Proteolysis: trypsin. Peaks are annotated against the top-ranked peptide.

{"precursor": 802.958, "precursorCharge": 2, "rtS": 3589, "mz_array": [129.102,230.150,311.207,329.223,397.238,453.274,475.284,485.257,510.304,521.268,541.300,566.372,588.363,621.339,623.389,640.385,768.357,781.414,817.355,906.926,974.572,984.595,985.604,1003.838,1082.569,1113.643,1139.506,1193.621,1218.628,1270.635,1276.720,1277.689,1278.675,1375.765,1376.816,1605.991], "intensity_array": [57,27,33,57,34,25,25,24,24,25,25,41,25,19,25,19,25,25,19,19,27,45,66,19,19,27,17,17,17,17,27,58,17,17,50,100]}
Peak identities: 129.102 = y1-H2O; 329.223 = b3; 984.595 = y9; 311.207 = b3-H2O; 230.150 = b2; 1113.643 = y10; 588.363 = y6; 475.284 = y5; 623.389 = internal PLWLI; 1375.765 = y12
Rank 1: TKVYEPLWLIGSAK
Posterior probability: 90%
PTMs: none
Chemical formula: C77H121N17O20
Calculated monoisotopic mass: 1603.8974 Da
Backbone bonds with an ion: 6 of 13
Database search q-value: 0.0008
Precursor neutral mass: 1603.901 Da
Order not fixed by the main ion series: T1-K2, P6-W8, I10-K14